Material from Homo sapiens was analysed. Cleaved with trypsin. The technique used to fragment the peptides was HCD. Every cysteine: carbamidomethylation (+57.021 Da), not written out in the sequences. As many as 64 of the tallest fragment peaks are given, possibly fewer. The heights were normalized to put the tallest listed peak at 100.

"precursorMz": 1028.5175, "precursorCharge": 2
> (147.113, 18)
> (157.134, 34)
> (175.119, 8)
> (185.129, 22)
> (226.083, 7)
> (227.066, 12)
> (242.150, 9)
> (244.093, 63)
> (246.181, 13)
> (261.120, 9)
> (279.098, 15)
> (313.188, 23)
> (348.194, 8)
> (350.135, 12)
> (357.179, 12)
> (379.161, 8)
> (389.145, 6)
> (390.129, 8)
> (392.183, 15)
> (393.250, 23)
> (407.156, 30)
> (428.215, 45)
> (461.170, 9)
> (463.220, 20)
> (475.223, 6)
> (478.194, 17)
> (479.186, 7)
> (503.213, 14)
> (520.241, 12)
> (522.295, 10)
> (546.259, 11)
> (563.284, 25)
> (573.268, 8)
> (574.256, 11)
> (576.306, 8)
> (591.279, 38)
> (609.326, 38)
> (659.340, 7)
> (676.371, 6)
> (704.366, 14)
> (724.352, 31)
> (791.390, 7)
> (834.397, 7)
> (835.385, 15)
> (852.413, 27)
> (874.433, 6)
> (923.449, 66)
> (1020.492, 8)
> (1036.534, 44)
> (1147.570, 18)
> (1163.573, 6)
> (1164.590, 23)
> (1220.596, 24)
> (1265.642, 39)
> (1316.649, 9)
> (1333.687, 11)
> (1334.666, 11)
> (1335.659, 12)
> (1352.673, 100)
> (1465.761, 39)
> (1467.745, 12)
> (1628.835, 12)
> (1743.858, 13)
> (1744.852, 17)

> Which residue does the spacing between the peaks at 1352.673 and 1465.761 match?
Between the peaks lies a gap of 113.088, matching leucine or isoleucine (L/I), for which the residue mass is 113.084.

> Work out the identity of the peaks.
mz,ion
147.113,y1
246.181,y2
393.250,y3
522.295,y4
609.326,y5
724.352,y6
852.413,y7
923.449,y8
1036.534,y9
1164.590,y10
1265.642,y11
1352.673,y12
1465.761,y13
1628.835,y14
1743.858,y15
185.129,b2
313.188,b3
428.215,b4
591.279,b5
704.366,b6
791.390,b7
834.397,y7-H2O
835.385,y7-NH3
1147.570,y10-NH3
1334.666,y12-H2O
573.268,b5-H2O
574.256,b5-NH3
874.433,b8-H2O
157.134,a2
563.284,a5
676.371,a6
242.150,int. IQ
244.093,int. QD
279.098,int. DY
357.179,int. IQD
392.183,int. DYL
407.156,int. QDY
463.220,int. SEFV
520.241,int. IQDY
1335.659,y12-H2O+i
1744.852,y15+i

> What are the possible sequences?
AIQDYLSTQLAQDSEFVK - high, 99%

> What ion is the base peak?
m/z 1352.673 corresponds to y12, i.e. the last 12 residues (STQLAQDSEFVK), charge 1+.

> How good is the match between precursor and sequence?
Theory gives m/z 1028.5153; the error is then +2.1 ppm.